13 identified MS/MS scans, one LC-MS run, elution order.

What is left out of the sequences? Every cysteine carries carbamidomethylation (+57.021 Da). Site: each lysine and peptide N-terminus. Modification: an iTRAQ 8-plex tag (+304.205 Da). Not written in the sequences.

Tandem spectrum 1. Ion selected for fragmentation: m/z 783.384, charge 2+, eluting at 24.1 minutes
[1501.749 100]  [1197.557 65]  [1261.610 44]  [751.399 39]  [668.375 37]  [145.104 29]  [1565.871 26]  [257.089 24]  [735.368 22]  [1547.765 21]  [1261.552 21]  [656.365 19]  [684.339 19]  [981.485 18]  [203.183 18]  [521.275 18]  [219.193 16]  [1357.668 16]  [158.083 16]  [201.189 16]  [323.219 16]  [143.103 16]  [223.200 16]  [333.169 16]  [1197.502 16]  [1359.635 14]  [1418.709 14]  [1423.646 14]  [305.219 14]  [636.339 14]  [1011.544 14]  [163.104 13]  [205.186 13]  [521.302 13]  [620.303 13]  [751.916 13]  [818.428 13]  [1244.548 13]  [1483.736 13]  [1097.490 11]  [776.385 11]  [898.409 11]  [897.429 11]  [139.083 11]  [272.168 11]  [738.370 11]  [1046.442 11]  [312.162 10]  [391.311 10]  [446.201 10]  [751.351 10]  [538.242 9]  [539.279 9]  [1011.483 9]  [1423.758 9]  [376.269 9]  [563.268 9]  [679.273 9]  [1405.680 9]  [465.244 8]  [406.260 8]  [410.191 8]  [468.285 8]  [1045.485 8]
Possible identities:
* TDYM(ox)VGSYGPR (prob. 0.90)
Share of listed intensity explained: 9% | Cleavages seen: 5 of 10 | Species: Felis catus
Fragment assignments: 272.17 y2 | 312.16 y3-NH3 | 406.26 b1 | 521.28 b2 | 684.34 b3 | 735.37 y7 | 1045.49 y9

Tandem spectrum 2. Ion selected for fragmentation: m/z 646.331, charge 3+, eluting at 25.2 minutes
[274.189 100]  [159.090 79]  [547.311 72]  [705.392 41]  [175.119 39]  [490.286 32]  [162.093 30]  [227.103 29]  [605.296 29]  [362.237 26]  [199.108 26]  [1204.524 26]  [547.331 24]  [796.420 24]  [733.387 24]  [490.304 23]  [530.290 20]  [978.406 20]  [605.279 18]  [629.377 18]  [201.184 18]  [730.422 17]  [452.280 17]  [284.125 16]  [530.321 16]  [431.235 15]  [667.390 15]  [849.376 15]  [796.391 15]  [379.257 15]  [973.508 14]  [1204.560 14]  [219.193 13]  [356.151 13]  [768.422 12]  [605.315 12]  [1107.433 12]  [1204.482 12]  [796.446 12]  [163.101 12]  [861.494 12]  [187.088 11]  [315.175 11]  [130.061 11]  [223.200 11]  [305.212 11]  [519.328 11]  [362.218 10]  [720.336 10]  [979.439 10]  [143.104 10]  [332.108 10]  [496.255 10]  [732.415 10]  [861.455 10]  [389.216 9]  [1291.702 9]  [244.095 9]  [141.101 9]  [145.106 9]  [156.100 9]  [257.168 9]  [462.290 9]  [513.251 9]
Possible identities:
* FSQEPADQTVVAGQR (prob. 0.90)
Share of listed intensity explained: 14% | Cleavages seen: 7 of 14 | Species: Felis catus
Fragment assignments: 175.12 y1 | 305.21 tag ion | 431.24 y4 | 452.28 b1 | 629.38 y6 | 730.42 y7 | 768.42 a4 | 796.42 b4 | 973.51 y9

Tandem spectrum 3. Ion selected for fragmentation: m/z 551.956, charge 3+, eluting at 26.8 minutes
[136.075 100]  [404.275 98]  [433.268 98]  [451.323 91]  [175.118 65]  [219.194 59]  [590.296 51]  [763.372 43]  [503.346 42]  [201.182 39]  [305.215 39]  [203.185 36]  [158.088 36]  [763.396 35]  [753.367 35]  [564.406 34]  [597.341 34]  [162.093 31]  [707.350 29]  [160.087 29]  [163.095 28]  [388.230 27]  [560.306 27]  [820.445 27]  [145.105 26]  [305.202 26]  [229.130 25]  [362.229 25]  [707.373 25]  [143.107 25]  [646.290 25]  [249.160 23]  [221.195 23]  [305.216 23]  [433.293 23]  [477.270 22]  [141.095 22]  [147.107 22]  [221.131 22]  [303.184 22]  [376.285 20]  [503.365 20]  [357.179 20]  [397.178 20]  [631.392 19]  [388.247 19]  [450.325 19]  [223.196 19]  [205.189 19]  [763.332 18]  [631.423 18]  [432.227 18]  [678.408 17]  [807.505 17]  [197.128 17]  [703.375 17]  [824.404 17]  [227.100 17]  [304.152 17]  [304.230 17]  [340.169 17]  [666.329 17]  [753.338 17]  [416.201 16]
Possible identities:
* GDTELAPSFEQR (prob. 0.90)
Share of listed intensity explained: 16% | Cleavages seen: 8 of 11 | Species: Felis catus
Fragment assignments: 175.12 y1 | 305.22 tag ion | 362.23 b1 | 432.23 y3 | 477.27 b2 | 560.31 b3-H2O | 666.33 y5 | 707.35 b4 | 763.37 y6 | 820.45 b5

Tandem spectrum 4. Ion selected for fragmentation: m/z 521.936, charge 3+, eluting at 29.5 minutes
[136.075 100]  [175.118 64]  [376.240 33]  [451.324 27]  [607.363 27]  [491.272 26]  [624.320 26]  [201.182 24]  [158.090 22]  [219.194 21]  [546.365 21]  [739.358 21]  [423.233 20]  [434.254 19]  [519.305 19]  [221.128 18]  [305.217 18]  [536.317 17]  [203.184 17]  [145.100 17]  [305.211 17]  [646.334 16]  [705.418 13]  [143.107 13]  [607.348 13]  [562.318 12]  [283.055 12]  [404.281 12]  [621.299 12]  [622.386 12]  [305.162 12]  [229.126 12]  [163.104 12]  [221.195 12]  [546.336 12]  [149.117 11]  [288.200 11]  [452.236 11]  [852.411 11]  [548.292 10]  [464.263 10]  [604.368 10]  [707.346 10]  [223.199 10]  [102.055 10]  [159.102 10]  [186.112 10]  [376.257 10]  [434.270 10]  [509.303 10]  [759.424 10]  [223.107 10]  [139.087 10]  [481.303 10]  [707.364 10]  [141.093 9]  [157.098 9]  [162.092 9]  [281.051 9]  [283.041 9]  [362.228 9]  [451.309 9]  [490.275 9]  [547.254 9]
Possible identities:
* EGTDSYAITFR (prob. 0.99)
Share of listed intensity explained: 31% | Cleavages seen: 6 of 10 | Species: Felis catus
Fragment assignments: 102.06 imm E | 136.08 imm Y | 158.09 y1-NH3 | 175.12 y1 | 305.16 y2-NH3 | 305.21 tag ion | 423.23 y3 | 434.25 b1 | 491.27 b2 | 536.32 y4 | 707.35 b4

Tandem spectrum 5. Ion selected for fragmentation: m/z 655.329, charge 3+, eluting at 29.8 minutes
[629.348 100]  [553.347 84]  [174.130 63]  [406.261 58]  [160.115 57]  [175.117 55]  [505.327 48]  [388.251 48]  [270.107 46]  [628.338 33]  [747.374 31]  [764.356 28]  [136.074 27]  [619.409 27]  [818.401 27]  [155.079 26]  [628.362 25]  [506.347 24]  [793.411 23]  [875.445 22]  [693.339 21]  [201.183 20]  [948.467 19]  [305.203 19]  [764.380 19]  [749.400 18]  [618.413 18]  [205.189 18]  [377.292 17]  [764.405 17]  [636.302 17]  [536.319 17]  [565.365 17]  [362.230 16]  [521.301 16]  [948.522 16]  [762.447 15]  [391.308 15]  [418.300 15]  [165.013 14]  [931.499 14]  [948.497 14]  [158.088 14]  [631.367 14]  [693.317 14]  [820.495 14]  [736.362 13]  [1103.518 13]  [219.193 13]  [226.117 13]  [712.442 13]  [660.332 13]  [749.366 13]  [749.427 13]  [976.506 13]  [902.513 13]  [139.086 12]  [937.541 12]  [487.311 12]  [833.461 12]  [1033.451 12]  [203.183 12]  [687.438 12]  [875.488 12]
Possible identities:
* ESDGAPGDLASLENER (prob. 0.99)
Share of listed intensity explained: 18% | Cleavages seen: 9 of 15 | Species: Felis catus
Fragment assignments: 175.12 y1 | 406.26 a1 | 636.30 b3 | 660.33 y5 | 693.34 b4 | 747.37 y6 | 764.38 b5 | 818.40 y7 | 931.50 y8 | 1103.52 y10

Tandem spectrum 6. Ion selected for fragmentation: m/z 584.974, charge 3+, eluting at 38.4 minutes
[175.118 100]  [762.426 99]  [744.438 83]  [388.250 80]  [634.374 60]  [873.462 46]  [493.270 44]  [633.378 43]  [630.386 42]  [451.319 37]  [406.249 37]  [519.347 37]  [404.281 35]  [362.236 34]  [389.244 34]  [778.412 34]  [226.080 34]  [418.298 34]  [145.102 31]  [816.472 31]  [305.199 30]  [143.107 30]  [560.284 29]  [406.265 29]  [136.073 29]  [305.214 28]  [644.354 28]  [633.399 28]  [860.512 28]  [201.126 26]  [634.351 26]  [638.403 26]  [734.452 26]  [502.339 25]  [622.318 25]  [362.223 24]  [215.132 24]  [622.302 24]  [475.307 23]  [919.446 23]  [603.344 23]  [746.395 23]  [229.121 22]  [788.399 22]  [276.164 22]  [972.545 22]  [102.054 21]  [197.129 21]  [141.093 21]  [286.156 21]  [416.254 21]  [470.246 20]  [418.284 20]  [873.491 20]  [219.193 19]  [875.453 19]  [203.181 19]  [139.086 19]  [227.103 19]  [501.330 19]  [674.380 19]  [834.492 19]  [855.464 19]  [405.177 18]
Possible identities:
* ISEISMEVAEQGR (prob. 0.99)
Share of listed intensity explained: 17% | Cleavages seen: 6 of 12 | Species: Felis catus
Fragment assignments: 175.12 y1 | 305.21 tag ion | 418.30 b1 | 560.28 y5 | 634.37 b3 | 788.40 y7 | 816.47 b5-H2O | 834.49 b5 | 919.45 y8

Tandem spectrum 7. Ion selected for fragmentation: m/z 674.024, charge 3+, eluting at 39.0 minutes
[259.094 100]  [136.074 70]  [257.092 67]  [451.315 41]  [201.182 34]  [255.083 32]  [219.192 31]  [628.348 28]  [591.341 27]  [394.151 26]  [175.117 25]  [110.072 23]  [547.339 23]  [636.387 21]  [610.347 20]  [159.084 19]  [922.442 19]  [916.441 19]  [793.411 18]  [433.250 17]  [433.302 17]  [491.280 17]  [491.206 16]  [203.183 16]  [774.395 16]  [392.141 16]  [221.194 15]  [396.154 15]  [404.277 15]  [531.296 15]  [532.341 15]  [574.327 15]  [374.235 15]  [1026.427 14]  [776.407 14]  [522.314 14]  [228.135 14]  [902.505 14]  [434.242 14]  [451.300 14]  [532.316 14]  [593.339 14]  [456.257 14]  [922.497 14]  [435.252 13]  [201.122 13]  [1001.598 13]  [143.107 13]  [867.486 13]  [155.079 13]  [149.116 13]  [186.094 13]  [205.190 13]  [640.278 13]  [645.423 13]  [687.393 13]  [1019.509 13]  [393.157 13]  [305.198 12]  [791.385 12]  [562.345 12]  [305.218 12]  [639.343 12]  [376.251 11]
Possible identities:
* QVLLNEPEEAAALYR (prob. 0.90)
Share of listed intensity explained: 16% | Cleavages seen: 6 of 14 | Species: Felis catus
Fragment assignments: 136.07 imm Y | 175.12 y1 | 434.24 y3-NH3 | 532.34 b2 | 593.34 y5 | 645.42 b3 | 776.41 y7-NH3 | 793.41 y7 | 1001.60 b6 | 1019.51 y9

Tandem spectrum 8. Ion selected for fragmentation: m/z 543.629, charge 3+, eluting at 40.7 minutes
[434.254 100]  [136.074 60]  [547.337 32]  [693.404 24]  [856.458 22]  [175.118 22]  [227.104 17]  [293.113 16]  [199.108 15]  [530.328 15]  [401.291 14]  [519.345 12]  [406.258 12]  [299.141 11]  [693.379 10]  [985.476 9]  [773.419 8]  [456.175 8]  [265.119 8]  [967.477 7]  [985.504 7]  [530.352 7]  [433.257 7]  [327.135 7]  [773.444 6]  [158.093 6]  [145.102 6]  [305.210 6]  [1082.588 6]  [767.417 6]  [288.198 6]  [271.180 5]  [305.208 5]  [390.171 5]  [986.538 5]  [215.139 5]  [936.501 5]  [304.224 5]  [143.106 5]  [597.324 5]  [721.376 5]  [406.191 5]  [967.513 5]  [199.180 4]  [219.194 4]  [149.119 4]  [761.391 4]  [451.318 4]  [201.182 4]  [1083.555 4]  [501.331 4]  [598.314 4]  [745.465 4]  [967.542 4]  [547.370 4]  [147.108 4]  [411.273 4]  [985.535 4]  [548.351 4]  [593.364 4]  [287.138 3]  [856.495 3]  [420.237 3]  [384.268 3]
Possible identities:
* ELPEYYELIR (prob. 0.99)
Share of listed intensity explained: 71% | Cleavages seen: 9 of 9
Fragment assignments: 136.07 imm Y | 158.09 y1-NH3 | 175.12 y1 | 199.11 internal-PE-CO | 227.10 internal-PE | 265.12 internal-EY-CO | 271.18 y2-NH3 | 288.20 y2 | 293.11 internal-EY | 299.14 internal-YY-CO | 305.21 tag ion | 327.14 internal-YY | 384.27 y3-NH3 | 401.29 y3 | 406.26 a1 | 434.25 b1 | 456.18 internal-EYY | 519.35 a2 | 530.33 y4 | 547.34 b2 | 598.31 y9^2 | 693.40 y5 | 773.44 b4 | 856.46 y6 | 936.50 b5 | 967.48 y7-H2O | 985.50 y7

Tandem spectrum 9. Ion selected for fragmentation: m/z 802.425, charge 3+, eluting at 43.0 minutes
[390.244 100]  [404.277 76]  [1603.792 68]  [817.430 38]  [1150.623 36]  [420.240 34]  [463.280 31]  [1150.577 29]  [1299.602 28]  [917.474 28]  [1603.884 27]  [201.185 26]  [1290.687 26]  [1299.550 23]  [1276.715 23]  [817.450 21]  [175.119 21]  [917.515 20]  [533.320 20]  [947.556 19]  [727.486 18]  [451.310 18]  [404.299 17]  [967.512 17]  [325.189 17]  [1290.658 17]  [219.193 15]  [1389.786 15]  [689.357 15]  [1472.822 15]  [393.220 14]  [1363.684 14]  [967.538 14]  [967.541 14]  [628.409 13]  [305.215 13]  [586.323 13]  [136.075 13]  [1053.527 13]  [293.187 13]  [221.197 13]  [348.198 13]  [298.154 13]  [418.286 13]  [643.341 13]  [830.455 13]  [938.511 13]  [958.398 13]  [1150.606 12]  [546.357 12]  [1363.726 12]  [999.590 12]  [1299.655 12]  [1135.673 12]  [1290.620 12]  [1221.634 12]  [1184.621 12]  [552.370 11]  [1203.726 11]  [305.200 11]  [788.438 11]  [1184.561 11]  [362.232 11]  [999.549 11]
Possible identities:
* GTPEQPQCGFSNAVVQILR (prob. 0.90)
Share of listed intensity explained: 13% | Cleavages seen: 8 of 18 | Species: Felis catus
Fragment assignments: 175.12 y1 | 362.23 b1 | 463.28 b2 | 628.41 y5 | 727.49 y6 | 817.43 b5 | 999.59 y9 | 1184.56 b8-H2O | 1363.73 y12

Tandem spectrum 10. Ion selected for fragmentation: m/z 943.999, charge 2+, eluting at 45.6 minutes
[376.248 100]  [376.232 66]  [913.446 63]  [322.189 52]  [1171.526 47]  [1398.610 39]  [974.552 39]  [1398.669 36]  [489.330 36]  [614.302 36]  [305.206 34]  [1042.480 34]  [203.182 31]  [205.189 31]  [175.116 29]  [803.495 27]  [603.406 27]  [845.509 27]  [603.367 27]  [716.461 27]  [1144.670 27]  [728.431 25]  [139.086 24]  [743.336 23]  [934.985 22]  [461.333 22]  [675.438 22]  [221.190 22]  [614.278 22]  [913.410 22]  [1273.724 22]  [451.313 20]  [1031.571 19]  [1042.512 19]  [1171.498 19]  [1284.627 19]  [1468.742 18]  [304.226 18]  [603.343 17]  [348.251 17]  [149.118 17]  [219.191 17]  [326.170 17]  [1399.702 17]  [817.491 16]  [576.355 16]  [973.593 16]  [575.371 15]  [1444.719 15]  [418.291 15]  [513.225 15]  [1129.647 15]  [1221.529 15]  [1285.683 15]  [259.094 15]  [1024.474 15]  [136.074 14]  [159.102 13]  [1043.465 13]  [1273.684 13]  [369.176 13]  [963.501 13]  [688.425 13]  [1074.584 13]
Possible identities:
* ALNLEEGIEYEFR (prob. 0.99)
Share of listed intensity explained: 50% | Cleavages seen: 11 of 12 | Species: Felis catus
Fragment assignments: 136.07 imm Y | 175.12 y1 | 259.09 internal-EE | 322.19 y2 | 348.25 a1 | 376.25 b1 | 461.33 a2 | 489.33 b2 | 513.23 y8-NH3^2 | 575.37 a3 | 603.37 b3 | 614.30 y4 | 716.46 b4 | 743.34 y5 | 845.51 b5 | 913.45 y7 | 934.99 parent-H2O^2 | 974.55 b6 | 1024.47 y8-H2O | 1031.57 b7 | 1042.48 y8 | 1144.67 b8 | 1171.53 y9 | 1273.68 b9 | 1284.63 y10 | 1398.67 y11

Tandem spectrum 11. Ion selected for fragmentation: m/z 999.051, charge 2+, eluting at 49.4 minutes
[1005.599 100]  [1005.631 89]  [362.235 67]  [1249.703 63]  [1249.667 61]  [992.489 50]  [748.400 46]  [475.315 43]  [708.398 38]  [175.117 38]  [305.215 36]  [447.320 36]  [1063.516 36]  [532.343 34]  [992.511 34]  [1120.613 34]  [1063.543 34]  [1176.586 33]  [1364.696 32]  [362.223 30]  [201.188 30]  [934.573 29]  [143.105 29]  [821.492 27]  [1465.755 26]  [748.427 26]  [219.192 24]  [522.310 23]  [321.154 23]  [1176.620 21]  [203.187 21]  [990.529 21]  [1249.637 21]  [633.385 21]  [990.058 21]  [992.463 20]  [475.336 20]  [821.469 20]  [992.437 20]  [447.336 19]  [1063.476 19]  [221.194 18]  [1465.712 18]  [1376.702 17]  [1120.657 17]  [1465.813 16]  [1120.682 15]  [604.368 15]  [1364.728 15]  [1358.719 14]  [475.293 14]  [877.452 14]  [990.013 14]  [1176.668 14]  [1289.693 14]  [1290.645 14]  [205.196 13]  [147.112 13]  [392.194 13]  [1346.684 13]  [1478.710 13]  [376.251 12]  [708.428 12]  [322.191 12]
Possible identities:
* GLGTDEDAIISVLAYR (prob. 0.99)
Share of listed intensity explained: 52% | Cleavages seen: 13 of 15 | Species: Felis catus
Fragment assignments: 175.12 y1 | 305.22 tag ion | 321.15 y2-NH3 | 362.24 b1 | 392.19 y3-NH3 | 447.32 a2 | 475.32 b2 | 522.31 y4 | 532.34 b3 | 633.39 b4 | 708.40 y6 | 748.43 b5 | 821.49 y7 | 877.45 b6 | 934.57 y8 | 990.06 parent-H2O^2 | 990.53 parent-NH3^2 | 992.49 b7 | 1005.60 y9 | 1063.52 b8 | 1120.66 y10 | 1176.62 b9 | 1249.67 y11 | 1289.69 b10 | 1346.68 y12-H2O | 1358.72 b11-H2O | 1364.70 y12 | 1376.70 b11 | 1465.76 y13

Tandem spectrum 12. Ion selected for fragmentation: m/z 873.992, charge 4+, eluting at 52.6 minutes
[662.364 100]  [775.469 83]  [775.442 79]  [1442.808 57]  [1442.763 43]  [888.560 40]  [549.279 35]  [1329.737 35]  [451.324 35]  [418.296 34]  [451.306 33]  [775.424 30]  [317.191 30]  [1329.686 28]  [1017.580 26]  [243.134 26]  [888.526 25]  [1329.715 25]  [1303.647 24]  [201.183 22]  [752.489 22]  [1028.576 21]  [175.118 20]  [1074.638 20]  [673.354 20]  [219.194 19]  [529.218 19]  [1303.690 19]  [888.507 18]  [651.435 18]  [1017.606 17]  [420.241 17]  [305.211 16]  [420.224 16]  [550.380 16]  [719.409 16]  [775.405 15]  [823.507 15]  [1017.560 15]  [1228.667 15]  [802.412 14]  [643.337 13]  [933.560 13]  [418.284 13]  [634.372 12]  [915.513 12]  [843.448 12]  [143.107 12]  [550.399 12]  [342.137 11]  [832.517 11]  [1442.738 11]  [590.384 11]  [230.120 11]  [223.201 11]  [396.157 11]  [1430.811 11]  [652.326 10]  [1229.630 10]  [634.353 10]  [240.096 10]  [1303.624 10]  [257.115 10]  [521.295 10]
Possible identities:
* DELILEGNDIELVSNSAALIQQATTVK (prob. 0.90)
Share of listed intensity explained: 32% | Cleavages seen: 12 of 26 | Species: Felis catus
Fragment assignments: 305.21 tag ion | 420.24 b1 | 451.32 y1 | 521.30 a2 | 549.28 b2 | 550.38 y2 | 634.37 a3 | 651.44 y3 | 662.36 b3 | 752.49 y4 | 775.44 b4 | 823.51 y5 | 888.53 b5 | 933.56 y6-H2O | 1017.58 b6 | 1303.65 b9

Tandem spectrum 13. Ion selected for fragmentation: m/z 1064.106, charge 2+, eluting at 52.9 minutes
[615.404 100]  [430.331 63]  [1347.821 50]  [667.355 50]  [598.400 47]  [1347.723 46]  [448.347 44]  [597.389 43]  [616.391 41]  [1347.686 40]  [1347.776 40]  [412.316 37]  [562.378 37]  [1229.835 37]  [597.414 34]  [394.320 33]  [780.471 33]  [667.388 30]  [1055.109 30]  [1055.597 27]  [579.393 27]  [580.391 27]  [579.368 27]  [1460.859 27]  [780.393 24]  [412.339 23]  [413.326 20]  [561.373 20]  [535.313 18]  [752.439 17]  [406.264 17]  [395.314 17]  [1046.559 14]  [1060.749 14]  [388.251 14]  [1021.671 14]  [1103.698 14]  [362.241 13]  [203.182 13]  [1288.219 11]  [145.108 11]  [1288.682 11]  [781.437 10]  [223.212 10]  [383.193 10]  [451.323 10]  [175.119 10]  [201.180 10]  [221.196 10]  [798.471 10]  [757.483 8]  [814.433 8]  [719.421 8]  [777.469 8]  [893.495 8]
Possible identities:
* TFNLPLLMLGGGGYTIR (prob. 0.90)
Share of listed intensity explained: 24% | Cleavages seen: 7 of 16 | Species: Felis catus
Fragment assignments: 175.12 y1 | 406.26 b1 | 535.31 b2-H2O | 667.39 b3 | 780.39 y8 | 780.47 b4 | 893.50 y9 | 1055.11 parent-H2O^2 | 1055.60 parent-NH3^2 | 1103.70 b7 | 1347.72 y13 | 1347.82 b9 | 1460.86 y14

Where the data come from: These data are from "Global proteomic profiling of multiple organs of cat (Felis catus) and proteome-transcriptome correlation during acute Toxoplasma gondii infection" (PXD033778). The sample was taken from Felis catus. Proteolytic enzyme: trypsin. Spectra from TripleTOF 5600.